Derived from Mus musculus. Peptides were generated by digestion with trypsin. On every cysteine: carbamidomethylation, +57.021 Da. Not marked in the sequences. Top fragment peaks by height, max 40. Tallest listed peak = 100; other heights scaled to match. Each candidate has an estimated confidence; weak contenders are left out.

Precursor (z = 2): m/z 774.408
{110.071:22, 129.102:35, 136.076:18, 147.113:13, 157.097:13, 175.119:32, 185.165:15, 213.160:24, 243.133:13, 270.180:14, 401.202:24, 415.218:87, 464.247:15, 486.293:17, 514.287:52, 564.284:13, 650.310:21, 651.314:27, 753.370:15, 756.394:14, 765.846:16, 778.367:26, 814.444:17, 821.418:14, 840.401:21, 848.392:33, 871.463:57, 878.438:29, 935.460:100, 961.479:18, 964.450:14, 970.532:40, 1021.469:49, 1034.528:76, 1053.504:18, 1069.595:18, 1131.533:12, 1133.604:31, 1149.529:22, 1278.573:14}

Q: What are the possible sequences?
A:
#1 SDVIVVGGGISGM(+15.99)AAAK	99%

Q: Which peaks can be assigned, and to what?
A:
mz,ion
129.102,y1-H2O
147.113,y1
415.218,b4
486.293,a5
514.287,b5
564.284,y6
651.314,y7
814.444,y10-CH4SO
821.418,y9
871.463,y11-CH4SO
878.438,y10
935.460,y11
970.532,y12-CH4SO
1034.528,y12
1069.595,y13-CH4SO
1133.604,y13

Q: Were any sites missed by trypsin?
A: None.

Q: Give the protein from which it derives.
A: Amine oxidase [flavin-containing] B (Maob, Q8BW75), residues 5 to 21.

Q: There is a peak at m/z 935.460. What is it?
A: The ion y11 accounts for m/z 935.460: the last 11 residues (GGGISGMAAAK), charge 1+.